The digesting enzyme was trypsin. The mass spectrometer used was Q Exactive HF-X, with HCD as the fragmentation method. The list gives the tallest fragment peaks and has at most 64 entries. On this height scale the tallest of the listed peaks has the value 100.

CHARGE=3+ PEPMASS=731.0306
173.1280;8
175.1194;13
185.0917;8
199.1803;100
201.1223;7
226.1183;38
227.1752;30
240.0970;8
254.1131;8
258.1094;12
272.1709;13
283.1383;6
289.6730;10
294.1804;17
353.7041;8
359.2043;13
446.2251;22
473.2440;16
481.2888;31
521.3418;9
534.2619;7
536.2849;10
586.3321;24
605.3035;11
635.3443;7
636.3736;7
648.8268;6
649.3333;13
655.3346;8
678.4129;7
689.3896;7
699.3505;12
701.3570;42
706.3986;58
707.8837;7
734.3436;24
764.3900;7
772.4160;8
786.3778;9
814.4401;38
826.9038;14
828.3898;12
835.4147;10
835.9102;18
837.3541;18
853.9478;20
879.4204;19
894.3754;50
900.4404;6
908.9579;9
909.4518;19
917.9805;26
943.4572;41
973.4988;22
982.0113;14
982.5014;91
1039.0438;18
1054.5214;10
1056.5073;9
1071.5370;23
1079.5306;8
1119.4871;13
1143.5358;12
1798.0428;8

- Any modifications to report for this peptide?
  Yep: oxidation on M18.

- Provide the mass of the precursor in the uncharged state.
  2190.070 Da, where the mass equals 3 times (m/z − 1.00728).

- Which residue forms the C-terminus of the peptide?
  R (arginine).

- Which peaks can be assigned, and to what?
  175.12 = y1, 536.28 = y4, 699.35 = y5, 828.39 = y6, 1056.51 = y8, 1143.54 = y9, 481.29 = b4, 289.67 = b5 2+, 706.40 = b6, 353.70 = b6 2+, 764.39 = y6-CH4SO, 879.42 = y7-CH4SO, 1079.53 = y9-CH4SO, 734.34 = y13-H2O 2+

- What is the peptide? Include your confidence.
  QRPVPQPSSASLDEYTLM(+15.99)R (secure, 99%)
Likely co-fragmented peptide: YRDVAECGPQQELDLNSPR (3+, m/z 730.68): 272.17 = y2, 359.20 = y3, 473.24 = y4, 586.33 = y5, 605.30 = b5, 701.36 = y6, 814.44 = y7, 837.35 = b7, 894.38 = b8, 1071.54 = y9, 1119.49 = b10